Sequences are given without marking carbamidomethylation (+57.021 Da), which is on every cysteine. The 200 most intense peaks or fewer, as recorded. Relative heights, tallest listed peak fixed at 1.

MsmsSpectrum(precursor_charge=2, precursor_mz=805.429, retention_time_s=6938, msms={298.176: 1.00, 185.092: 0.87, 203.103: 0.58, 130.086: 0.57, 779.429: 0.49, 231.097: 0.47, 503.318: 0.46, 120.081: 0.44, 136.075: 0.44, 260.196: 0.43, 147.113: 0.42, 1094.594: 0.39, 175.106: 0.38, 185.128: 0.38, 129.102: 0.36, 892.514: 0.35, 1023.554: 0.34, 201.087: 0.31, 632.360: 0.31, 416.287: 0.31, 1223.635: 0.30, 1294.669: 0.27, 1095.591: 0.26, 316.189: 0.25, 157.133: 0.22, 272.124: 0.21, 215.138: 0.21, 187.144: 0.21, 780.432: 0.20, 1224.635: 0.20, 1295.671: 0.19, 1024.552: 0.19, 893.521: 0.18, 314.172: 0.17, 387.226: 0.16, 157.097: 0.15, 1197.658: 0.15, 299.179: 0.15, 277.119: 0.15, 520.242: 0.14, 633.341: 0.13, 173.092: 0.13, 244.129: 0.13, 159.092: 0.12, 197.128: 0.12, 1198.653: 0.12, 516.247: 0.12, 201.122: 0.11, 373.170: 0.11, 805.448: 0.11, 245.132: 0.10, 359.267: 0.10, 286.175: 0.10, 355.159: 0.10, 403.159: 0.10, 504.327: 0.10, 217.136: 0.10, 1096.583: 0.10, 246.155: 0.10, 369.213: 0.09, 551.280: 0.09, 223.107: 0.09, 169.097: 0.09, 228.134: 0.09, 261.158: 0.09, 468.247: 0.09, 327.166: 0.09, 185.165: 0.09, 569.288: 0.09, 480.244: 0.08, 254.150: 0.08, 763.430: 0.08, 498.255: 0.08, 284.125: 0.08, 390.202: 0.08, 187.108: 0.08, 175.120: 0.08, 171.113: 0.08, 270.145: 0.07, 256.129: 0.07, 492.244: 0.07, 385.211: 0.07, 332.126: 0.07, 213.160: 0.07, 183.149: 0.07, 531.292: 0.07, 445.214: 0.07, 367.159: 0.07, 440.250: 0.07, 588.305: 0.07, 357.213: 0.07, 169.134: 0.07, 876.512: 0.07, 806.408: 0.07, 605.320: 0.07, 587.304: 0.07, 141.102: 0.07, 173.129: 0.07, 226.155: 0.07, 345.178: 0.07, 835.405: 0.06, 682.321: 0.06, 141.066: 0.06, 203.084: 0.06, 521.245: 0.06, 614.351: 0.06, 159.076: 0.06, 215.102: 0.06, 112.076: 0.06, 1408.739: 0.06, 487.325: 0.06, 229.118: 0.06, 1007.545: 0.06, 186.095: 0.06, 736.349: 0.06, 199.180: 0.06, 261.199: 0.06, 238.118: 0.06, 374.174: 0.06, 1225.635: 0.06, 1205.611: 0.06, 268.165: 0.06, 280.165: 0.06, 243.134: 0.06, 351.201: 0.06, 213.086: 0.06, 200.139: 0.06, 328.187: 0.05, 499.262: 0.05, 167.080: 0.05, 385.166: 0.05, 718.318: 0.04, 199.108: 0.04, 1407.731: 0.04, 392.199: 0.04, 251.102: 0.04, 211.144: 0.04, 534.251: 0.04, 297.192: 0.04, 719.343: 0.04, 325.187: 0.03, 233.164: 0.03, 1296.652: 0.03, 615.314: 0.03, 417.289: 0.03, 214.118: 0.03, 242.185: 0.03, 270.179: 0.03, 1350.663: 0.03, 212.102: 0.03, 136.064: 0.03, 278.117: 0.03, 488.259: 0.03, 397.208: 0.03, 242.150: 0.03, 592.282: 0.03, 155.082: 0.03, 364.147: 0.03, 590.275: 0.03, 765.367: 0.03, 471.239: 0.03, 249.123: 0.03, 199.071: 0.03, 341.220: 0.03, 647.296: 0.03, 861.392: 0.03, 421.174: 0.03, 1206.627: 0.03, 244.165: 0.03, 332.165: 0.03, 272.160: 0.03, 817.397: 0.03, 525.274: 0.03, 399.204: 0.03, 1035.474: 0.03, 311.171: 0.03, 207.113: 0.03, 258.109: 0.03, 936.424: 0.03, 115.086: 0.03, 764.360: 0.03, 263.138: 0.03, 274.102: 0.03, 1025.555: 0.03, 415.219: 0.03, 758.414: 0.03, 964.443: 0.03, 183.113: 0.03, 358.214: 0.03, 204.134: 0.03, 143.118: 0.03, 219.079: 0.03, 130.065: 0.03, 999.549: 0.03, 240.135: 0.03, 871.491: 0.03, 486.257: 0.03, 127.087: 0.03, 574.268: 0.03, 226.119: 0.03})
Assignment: TTLAESMLFEAGVIK
Reliability: near certain, 99%
Formula: C72H120N16O23S
Monoisotopic mass: 1608.8433 Da
Explained intensity: 41%
Backbone bonds with an ion: 12 of 14
Observed mass: 1608.843 Da
Order not fixed by the main ion series: F9-E10
Marked peaks: 120.081 imm. F | 129.102 y1-H2O | 130.086 y1-NH3 | 147.113 y1 | 175.106 a2 | 185.092 b2-H2O | 186.095 b2-H2O M+1 | 203.103 b2 | 228.134 AGV internal | 242.185 y2-H2O | 258.109 EAG internal | 260.196 y2 | 261.199 y2 M+1 | 268.165 TLA-H2O internal | 270.179 GVI internal | 286.175 TLA internal | 298.176 b3-H2O | 299.179 b3-H2O M+1 | 314.172 LAE internal | 316.189 b3 | 332.165 SML internal | 341.220 AGVI internal | 359.267 y3 | 369.213 b4-H2O | 387.226 b4 | 390.202 LFE internal | 392.199 MLF internal | 415.219 TLAE internal | 416.287 y4 | 417.289 y4 M+1 | 487.325 y5 | 498.255 b5-H2O | 499.262 b5-H2O M+1 | 521.245 MLFE internal | 763.430 y7 | 876.512 y8 | 1007.545 y9 | 1094.594 y10 | 1095.591 y10 M+1 | 1205.611 y11-H2O | 1223.635 y11 | 1224.635 y11 M+1 | 1225.635 y11 M+2 | 1294.669 y12 | 1295.671 y12 M+1 | 1350.663 b13

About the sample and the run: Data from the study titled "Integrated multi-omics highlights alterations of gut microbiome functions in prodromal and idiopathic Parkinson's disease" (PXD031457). Recorded for this sample: organism: human gut metagenome; material: feces. The proteins had been digested by trypsin. Instrument used: Q Exactive HF.